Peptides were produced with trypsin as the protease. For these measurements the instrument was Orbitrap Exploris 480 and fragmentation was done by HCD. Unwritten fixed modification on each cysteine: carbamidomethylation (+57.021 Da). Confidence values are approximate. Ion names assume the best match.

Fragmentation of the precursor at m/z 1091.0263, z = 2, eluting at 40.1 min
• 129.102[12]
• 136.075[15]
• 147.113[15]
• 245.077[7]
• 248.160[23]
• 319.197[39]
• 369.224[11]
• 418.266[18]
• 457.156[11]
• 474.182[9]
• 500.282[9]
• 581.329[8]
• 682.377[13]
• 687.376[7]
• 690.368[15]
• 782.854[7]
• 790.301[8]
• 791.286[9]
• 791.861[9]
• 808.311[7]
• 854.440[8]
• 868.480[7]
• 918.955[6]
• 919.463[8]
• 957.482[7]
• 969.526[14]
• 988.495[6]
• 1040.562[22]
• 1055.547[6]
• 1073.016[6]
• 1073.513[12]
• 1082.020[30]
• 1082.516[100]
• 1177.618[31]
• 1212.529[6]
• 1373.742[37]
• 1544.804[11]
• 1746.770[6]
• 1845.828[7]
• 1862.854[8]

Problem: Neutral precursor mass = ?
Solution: The m/z less the proton mass (1.00728), all multiplied by 2, is 2180.038 Da.

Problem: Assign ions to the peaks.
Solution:
- 129.10: y1-H2O
- 136.08: immonium Y
- 147.11: y1
- 245.08: DE internal
- 248.16: y2
- 319.20: y3
- 418.27: y4
- 457.16: b4-NH3
- 474.18: b4
- 581.33: y5
- 682.38: y6
- 687.38: y13++
- 790.30: b7-H2O
- 791.29: b7-NH3
- 791.86: b15-H2O++
- 808.31: b7
- 854.44: y16++
- 868.48: y8
- 918.96: y17++
- 919.46: y17++ 13C
- 969.53: y9
- 1040.56: y10
- 1082.02: prec-H2O++
- 1082.52: prec-NH3++
- 1177.62: y11
- 1212.53: b11
- 1373.74: y13
- 1544.80: y15
- 1746.77: b16-NH3
- 1845.83: b17-NH3
- 1862.85: b17

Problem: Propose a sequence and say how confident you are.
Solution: QTDEYGNPVHATSVTYVATK
Estimated probability: 0.99
Alternatives: -

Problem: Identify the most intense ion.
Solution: Ion: prec-NH3++. m/z: 1082.516. Corresponds to the whole peptide after loss of ammonia.

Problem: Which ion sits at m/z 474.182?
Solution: That's b4 at m/z 474.182, in other words the first 4 residues (QTDE), charge 1+.

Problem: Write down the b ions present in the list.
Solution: b4, b7, b11 and b17.